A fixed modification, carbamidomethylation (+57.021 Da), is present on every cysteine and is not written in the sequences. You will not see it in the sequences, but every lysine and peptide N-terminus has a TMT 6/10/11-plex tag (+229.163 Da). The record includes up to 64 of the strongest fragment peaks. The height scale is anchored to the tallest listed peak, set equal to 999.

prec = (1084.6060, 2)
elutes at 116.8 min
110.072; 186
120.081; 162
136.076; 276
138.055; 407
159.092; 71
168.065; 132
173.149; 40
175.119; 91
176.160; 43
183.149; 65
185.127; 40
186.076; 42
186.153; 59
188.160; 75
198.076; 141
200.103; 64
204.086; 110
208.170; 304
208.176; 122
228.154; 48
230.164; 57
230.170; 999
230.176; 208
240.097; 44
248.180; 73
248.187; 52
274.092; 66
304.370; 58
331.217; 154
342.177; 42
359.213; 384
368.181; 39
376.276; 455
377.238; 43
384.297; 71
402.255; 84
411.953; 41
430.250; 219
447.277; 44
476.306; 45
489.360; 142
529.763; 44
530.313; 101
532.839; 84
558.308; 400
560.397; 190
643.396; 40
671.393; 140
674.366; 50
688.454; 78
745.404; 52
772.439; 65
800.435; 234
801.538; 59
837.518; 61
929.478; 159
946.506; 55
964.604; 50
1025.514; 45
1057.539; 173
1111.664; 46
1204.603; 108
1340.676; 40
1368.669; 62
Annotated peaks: 376.276 y1; 489.360 y2; 560.397 y3; 688.454 y4; 801.538 y5; 964.604 y6; 1111.664 y7; 359.213 b1; 430.250 b2; 558.308 b3; 671.393 b4; 800.435 b5; 929.478 b6; 1057.539 b7; 1204.603 b8; 331.217 a1; 402.255 a2; 530.313 a3; 643.396 a4; 772.439 a5; 185.127 AL internal; 200.103 AQ internal; 120.081 F immonium; 136.076 Y immonium; 230.170 tag ion
ID: EAQLEEQFYLQALK
Est. probability: 99%
Lower-ranked matches: none
Modifications: only the fixed ones
Elemental formula: C94[13C]8H160N20[15N]2O29
Monoisotopic mass: 2167.1931 Da
Precursor mass error: +2.0 ppm
Explained intensity: 59%
Bond coverage: 13 of 13
Organism: Homo sapiens
Observed mass: 2167.197 Da
Order not shown by the fragments: none

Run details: Taxon: Homo sapiens. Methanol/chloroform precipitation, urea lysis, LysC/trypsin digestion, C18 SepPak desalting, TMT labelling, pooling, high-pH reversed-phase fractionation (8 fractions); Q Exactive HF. Sample details: run type: fraction series; material: cells; fraction: 4. Proteolysis was carried out with trypsin. How were the spectra acquired? On Q Exactive HF, using HCD.